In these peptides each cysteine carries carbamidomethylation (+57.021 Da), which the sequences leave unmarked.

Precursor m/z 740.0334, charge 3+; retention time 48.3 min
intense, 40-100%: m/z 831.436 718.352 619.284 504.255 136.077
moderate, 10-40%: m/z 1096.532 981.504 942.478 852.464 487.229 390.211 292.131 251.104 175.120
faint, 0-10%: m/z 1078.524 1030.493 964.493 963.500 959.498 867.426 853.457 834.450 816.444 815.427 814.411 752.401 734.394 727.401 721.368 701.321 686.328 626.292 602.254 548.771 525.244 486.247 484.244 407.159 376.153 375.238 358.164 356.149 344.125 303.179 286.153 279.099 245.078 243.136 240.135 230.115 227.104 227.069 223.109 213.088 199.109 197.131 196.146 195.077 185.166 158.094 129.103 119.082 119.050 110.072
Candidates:
* TQTGHTLLEDYQIVDNSQR - high
Mass error: +5.5 ppm
Backbone bonds with an ion: 14 of 18
From protein: Spartin (SPART, Q8N0X7)
Location: 618-636
Residues the ladder does not order: T1-Q2, T3-H5
Fragment assignments:
imm. H 110.072
imm. Y 136.077
y1-17 158.094
y1 175.120
b2-17 213.088
int. ED-18 227.069
b2 230.115
int. LE 243.136
int. ED 245.078
int. DY-28 251.104
int. DY 279.099
y2-17 286.153
int. YQ 292.131
y2 303.179
int. LED 358.164
y3 390.211
int. DYQ 407.159
y4-18 486.247
y4-17 487.229
y4 504.255
b5 525.244
b10(2+) 548.771
y5-17 602.254
y5 619.284
b6 626.292
y6-17 701.321
y6 718.352
b7-18 721.368
y7-17 814.411
y7 831.436
b8-18 834.450
b8 852.464
y8-17 942.478
y8 959.498
b9-18 963.500
b9 981.504
b10-18 1078.524
b10 1096.532

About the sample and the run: Sample source (organism): Homo sapiens. Fragmentation = HCD.